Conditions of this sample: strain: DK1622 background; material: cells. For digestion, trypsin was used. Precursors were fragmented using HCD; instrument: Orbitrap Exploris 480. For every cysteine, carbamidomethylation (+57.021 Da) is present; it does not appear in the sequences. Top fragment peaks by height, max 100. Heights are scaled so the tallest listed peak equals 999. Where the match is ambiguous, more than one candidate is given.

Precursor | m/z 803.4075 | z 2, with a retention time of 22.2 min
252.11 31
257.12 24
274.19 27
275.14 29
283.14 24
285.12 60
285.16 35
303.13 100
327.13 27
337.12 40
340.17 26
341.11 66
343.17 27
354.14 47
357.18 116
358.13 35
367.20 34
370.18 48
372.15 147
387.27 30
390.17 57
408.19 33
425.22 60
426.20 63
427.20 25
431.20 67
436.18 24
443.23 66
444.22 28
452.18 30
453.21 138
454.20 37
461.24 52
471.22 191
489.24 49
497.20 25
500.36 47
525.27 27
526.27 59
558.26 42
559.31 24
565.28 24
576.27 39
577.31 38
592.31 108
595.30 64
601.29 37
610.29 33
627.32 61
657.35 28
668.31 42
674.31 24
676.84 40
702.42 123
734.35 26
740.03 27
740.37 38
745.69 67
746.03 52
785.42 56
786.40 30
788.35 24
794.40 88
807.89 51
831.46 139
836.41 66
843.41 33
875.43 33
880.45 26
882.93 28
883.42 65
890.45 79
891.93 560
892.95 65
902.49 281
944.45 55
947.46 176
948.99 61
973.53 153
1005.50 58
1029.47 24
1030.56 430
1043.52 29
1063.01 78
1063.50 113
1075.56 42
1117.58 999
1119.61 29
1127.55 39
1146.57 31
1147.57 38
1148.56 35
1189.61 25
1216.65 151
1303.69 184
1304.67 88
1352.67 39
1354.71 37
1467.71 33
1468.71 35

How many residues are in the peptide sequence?
It contains 17 residues.

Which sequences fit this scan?
SGGTSVSGAAESDLLVR - 99%

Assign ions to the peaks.
274.19 (y2), 275.14 (a4), 285.12 (b4-18), 303.13 (b4), 372.15 (b5-18), 387.27 (y3), 390.17 (b5), 471.22 (b6-18), 489.24 (b6), 500.36 (y4), 558.26 (b7-18), 576.27 (b7), 702.42 (y6), 794.40 (prec-18^2+), 831.46 (y7), 902.49 (y8), 973.53 (y9), 1030.56 (y10), 1117.58 (y11), 1216.65 (y12), 1303.69 (y13)

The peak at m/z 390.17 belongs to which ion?
The annotation at m/z 390.17 is b5, which stands for the first 5 residues (SGGTS), charge 1+.

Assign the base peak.
What appears at m/z 1117.58 is y11, namely the last 11 residues (SGAAESDLLVR), charge 1+.

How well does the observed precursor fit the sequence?
Since the calculated m/z is 803.4076, the error works out to -0.1 ppm.

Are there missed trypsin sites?
Missed cleavages: none.